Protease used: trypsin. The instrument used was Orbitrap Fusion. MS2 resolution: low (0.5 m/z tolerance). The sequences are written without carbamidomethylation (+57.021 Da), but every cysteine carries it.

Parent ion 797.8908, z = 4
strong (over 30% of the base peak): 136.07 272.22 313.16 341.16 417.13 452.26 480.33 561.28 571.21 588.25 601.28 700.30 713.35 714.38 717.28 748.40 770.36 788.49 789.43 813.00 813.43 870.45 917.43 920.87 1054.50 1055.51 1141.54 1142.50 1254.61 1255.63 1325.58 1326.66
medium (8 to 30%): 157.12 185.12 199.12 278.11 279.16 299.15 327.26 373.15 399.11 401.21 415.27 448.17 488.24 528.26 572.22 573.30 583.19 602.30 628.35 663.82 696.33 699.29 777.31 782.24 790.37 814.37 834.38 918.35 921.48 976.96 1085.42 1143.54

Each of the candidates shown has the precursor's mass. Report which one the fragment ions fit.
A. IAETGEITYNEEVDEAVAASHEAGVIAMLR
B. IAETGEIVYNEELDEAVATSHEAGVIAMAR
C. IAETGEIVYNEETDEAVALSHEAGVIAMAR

Final answer: C, IAETGEIVYNEETDEAVALSHEAGVIAMAR. The number of matched b and y ions is 13 for A, 17 for B and 24 for C.

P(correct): 99%
Fragment assignments: y11 (1141.54) | b6 (601.28) | y8 (788.49) | y5 (561.28) | y11 M+1 (1142.50) | y12 (1254.61) | b8 (813.43) | y13 (1325.58) | y9 (917.43) | imm Y (136.07) | b7 (714.38) | y20(3+) or y7-NH3 (700.30) | y8 M+1 (789.43) | y18(2+) (920.87) | y16(2+) (813.00) | y7 (717.28) | y8-H2O (770.36) | y10 (1054.50) | y15(2+) (748.40) | y13 M+1 (1326.66) | y12 M+1 (1255.63) | y11(2+) (571.21) | y17(2+) (870.45) | a2 or y1-H2O (157.12) | b2 (185.12) | y7-H2O (699.29) | b4 (415.27) | b6-H2O (583.19) | y4 (448.17) | a6 (573.30) | y19-NH3(2+) or y19-H2O(2+) (976.96) | y13(2+) (663.82) | b7-H2O (696.33) | b8 M+1 (814.37) | y9 M+1 (918.35) | b6 M+1 (602.30) | y10(2+) (528.26)